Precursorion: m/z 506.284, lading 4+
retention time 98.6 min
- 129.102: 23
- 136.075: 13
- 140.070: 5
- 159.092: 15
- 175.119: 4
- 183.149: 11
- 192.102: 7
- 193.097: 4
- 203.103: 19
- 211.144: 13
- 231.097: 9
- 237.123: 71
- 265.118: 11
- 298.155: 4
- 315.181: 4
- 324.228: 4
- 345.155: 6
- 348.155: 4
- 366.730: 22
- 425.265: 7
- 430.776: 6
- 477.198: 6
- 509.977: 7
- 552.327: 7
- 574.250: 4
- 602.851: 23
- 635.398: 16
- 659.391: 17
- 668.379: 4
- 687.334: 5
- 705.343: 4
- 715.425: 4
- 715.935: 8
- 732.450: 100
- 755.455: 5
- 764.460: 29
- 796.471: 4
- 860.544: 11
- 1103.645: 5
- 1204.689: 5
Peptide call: TYTEPLLTGWKPPLHIR
Posterior probability: 99%
Other possibilities: none
Molecular formula: C96H148N24O24; Explained intensity: 91%; Source protein: DEAD-box ATP-dependent RNA helicase 35 (RH35, Q9LU46); Species: Arabidopsis thaliana; Observed mass: 2021.107 Da; Cleavage: one end was not made by the enzyme; Order taken from the database: T1-Y2, T3-E4, G9-W10, P13-L14, H15-I16
Assigned peaks:
y6	732.450
a2	237.123
y13++	764.460
y10++	602.851
y6++	366.730
internal-TE-CO	203.103
y11++	659.391
y5	635.398
W immonium	159.092
Y immonium	136.075
internal-PL	211.144
internal-PL-CO	183.149
y7	860.544
b2	265.118
internal-TE	231.097
y12++	715.935
y3	425.265
y9++	552.327
y13+++	509.977
y7++	430.776
internal-TGW	345.155
b4-H2O	477.198
y9	1103.645
b6-H2O	687.334
y13-H2O++	755.455
y10	1204.689
b3-H2O	348.155
y6-NH3	715.425
internal-WK	315.181
b5-H2O	574.250
internal-PLL	324.228
b6	705.343
y1	175.119
internal-PLLTGW	668.379

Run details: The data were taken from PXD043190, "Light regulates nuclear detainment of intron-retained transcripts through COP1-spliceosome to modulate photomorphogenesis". Species of origin: Arabidopsis thaliana. The sample: genotype: DCS2 overexpression (YFP tag); treatment: immunoprecipitation bait DCS2 (YFP tag). Digestion of the proteins employed trypsin. Spectra were recorded on Orbitrap Fusion using HCD fragmentation.